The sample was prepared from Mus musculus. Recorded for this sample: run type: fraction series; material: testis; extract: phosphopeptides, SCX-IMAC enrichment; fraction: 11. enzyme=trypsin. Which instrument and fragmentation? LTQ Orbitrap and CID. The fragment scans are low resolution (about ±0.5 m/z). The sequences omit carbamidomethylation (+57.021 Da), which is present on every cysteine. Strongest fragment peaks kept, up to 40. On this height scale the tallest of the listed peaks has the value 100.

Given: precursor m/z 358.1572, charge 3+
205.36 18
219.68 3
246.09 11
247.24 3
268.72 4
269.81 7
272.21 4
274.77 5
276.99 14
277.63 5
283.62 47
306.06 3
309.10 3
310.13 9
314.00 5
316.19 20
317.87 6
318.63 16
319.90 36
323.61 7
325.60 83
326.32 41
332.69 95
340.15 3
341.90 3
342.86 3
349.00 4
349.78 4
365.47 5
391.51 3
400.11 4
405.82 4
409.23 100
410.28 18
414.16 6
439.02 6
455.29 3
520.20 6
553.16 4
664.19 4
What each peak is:
m/z 205.36: y3 2+
m/z 219.68: b4-H3PO4 2+
m/z 246.09: y2
m/z 272.21: b2
m/z 283.62: b5-H3PO4 2+
m/z 319.90: y7 3+
m/z 325.60: precursor-H3PO4 3+
m/z 332.69: b5 2+
m/z 409.23: y3
m/z 410.28: y3 M+1
m/z 414.16: b6 2+
m/z 439.02: b3
m/z 664.19: b5
Putative peptide: DRS(ph)PQYAR (prob. 98%)
PTMs: phosphorylation on S3
Calculated mass: 1071.4499 Da
Mass error: -0.1 ppm
Explained intensity: 69%
Cleavages seen: 5 of 7
Organism: Mus musculus
Measured neutral mass: 1071.450 Da